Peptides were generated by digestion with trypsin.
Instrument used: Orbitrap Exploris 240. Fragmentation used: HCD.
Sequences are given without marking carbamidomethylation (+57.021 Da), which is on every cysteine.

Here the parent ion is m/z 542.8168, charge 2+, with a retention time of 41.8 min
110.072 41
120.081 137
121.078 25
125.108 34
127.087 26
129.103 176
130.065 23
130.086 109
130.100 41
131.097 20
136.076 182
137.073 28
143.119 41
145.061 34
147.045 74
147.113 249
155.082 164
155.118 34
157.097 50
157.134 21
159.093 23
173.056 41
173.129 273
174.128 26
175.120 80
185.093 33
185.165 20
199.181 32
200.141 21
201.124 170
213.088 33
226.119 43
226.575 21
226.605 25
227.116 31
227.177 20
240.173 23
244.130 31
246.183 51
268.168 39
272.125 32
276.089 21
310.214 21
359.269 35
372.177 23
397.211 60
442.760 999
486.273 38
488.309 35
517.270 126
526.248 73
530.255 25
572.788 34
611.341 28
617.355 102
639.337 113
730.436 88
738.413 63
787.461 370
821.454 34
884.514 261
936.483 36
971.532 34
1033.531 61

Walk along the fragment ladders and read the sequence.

The neutral mass calculated from the precursor m/z 542.8168 and charge 2+ is 1083.619 Da.

Here is the y series, read from the C-terminus and starting from water plus a proton (19.018):
y1 147.113: +128.095 = K
y2 246.183: +99.070 = V
y3 359.269: +113.086 = L/I
y4 488.309: +129.040 = E
y5 617.355: +129.046 = E
y6 730.436: +113.081 = L/I
y7 787.461: +57.025 = G
y8 884.514: +97.053 = P
What remains between the final y ion and the whole peptide (MH+)? 200.11 = perhaps L/I + S, or T + V (order unknown)

These steps get as far as {200.11}PGLEELVK, leaving the gaps open. I and L are not distinguished.

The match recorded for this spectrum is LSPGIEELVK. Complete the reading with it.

200.11 = LS (calculated 200.116)
Whole peptide: calculated 1083.618 Da, measured 1083.619.

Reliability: almost certain
Fragment annotation: y8 2+ (442.760) | y7 (787.461) | a2 (173.129) | y8 (884.514) | y1 (147.113) | y1-H2O (129.103) | b2 (201.124) | internal PG (155.082) | internal PGIEEL (639.337) | y1-NH3 (130.086) | y5 (617.355) | y6 (730.436) | internal PGIE (397.211) | y2 (246.183) | internal SP-CO (157.097) | internal PGI (268.168) | y9 2+ (486.273) | y3 (359.269) | y4 (488.309) | internal SP (185.093) | internal PG-CO (127.087) | internal IEE (372.177)